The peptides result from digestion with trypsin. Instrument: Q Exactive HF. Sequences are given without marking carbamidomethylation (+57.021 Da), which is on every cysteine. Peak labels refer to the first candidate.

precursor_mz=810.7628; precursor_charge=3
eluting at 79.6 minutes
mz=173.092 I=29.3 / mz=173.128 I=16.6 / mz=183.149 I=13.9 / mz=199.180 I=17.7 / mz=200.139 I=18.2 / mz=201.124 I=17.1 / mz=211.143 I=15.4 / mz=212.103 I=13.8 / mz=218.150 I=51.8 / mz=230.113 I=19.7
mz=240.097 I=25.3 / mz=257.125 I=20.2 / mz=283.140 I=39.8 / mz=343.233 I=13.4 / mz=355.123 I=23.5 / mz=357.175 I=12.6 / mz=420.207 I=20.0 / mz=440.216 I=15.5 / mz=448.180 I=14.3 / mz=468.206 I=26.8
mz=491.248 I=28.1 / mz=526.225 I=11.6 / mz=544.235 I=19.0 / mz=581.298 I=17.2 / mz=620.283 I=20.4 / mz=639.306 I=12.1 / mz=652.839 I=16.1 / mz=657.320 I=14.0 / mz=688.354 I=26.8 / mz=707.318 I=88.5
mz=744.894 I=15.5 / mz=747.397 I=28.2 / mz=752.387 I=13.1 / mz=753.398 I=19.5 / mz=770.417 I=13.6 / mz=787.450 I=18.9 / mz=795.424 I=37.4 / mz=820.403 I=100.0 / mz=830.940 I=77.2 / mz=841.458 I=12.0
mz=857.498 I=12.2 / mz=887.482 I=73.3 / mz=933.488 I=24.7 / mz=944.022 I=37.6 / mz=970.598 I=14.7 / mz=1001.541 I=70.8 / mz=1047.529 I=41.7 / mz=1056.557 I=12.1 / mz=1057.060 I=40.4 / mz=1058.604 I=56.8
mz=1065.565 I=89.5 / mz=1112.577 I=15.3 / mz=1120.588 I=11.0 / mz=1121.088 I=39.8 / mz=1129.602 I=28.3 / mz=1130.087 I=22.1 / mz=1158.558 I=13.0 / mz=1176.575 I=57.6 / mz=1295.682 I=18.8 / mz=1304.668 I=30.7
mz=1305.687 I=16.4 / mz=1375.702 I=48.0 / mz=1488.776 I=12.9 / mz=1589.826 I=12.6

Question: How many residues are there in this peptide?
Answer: 23 residues in total.

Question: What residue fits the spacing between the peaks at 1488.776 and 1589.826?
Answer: Gap of 101.050 observed, consistent with residue mass 101.048 for threonine (T).

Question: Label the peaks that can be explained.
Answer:
* 173.09 = b2+
* 200.14 = y2-H2O+
* 201.12 = y2-NH3+
* 212.10 = TQ-H2O internal
* 218.15 = y2+
* 230.11 = TQ internal
* 257.13 = QQ internal
* 283.14 = b3-H2O+
* 357.18 = QDL internal
* 420.21 = y4+
* 491.25 = y5+
* 526.23 = b5-H2O+
* 544.24 = b5+
* 620.28 = y6+
* 639.31 = b6-H2O+
* 652.84 = y12++
* 657.32 = b6+
* 688.35 = y13++
* 707.32 = y7+
* 744.89 = y14++
* 752.39 = b7-H2O+
* 753.40 = y21+++
* 795.42 = y15++
* 820.40 = y8+
* 830.94 = y16++
* 887.48 = y17++
* 933.49 = y9+
* 944.02 = y18++
* 1001.54 = y19++
* 1047.53 = y10+
* 1056.56 = y20-H2O++
* 1057.06 = y20-NH3++
* 1065.57 = y20++
* 1120.59 = y21-H2O++
* 1121.09 = y21-NH3++
* 1129.60 = y21++
* 1158.56 = y11-H2O+
* 1176.58 = y11+
* 1304.67 = y12+
* 1375.70 = y13+
* 1488.78 = y14+
* 1589.83 = y15+

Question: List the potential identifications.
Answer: ATQQDLLATIAKENIISEASDAK
Chance of being right: 0.99